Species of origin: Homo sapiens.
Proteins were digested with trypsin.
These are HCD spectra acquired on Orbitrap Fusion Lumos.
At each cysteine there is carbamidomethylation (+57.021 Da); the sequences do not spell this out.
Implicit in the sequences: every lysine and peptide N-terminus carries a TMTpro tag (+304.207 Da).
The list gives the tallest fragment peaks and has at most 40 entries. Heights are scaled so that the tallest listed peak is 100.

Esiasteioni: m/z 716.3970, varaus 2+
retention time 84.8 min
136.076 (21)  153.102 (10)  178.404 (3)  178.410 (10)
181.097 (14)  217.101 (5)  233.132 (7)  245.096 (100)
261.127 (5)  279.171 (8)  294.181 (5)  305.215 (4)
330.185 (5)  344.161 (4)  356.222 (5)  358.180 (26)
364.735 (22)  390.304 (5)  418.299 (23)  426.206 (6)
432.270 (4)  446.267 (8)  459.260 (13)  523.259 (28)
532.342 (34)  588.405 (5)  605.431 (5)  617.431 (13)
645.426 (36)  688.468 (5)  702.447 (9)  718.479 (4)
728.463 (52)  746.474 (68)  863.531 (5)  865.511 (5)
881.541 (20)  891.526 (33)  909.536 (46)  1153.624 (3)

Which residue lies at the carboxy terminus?
Phenylalanine, written F.

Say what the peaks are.
  136.076 Y immonium
  217.101 int(PM(ox)-CO)
  233.132 int(M(ox)L-CO)
  245.096 int(PM(ox))
  261.127 int(M(ox)L)
  279.171 y2
  305.215 cleaved tag
  358.180 int(PM(ox)L)
  390.304 a1
  418.299 b1
  426.206 y3
  459.260 y4-CH4SO
  523.259 y4
  532.342 b2
  617.431 a3
  645.426 b3
  718.479 a4
  728.463 b4-H2O
  746.474 b4
  881.541 a5
  891.526 b5-H2O
  909.536 b5
  1153.624 b7

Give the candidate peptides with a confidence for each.
- LNITYPM(ox)LF (near certain)

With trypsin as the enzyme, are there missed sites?
None.

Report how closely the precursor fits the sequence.
The m/z should be 716.3975 in theory, so the error is -0.7 ppm.